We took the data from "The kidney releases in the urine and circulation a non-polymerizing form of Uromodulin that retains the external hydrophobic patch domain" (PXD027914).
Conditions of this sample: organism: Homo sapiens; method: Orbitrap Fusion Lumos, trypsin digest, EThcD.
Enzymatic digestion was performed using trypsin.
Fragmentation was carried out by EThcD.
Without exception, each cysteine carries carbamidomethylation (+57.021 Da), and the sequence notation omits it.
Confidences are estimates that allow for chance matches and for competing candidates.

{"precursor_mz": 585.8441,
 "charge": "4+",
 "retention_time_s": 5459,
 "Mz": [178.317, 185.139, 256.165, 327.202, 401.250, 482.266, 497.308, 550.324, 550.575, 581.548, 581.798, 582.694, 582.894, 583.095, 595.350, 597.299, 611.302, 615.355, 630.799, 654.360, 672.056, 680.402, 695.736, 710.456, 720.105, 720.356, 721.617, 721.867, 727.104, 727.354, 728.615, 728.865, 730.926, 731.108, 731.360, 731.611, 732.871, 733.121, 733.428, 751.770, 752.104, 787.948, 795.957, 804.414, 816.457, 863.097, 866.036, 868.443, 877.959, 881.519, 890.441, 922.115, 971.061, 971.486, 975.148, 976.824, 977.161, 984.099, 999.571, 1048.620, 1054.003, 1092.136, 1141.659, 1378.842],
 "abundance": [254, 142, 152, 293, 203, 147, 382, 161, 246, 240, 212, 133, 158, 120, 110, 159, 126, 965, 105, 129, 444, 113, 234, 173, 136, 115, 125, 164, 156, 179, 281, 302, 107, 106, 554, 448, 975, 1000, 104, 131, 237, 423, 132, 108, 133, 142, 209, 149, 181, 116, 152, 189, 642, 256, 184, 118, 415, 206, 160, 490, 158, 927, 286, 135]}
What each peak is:
795.957 → y_15++
615.355 → y_18+++ +PVG
672.056 → y_20+++ +GL
695.736 → y_21+++ +A
733.428 → y_22+++ +L
550.324 → y_22++++
611.302 → z_5
482.266 → z_8++ +RPV
595.350 → z_10++ +II
680.402 → z_12++ +AV
730.926 → z_13++ +T
787.948 → z_15++ +GG
816.457 → z_16++ +G
971.061 → z_19++ +LPV
999.571 → z_20++ +G
751.770 → z_23+++ +ALA
256.165 → b_3 +AAL
327.202 → b_4 +A
497.308 → b_6 +GL
401.250 → c_5
710.456 → c_8 +LPV
881.519 → c_11 +GGG
1378.842 → c_16
866.036 → c_19++ +RPV
984.099 → c_21++ +HV
1048.620 → c_22++ +E
1092.136 → c_23++ +S
550.575 → y_22++++ 13C
752.104 → z_23+++ 13C
Candidate sequences:
#1 AALAGLPVGGGTAVIIRPVHVESR | near certain, 99%
PTMs: none
Molecular formula: C104H178N32O29
Precursor mass error: +1.5 ppm
Matched intensity: 48%
Precursor neutral mass: 2339.347 Da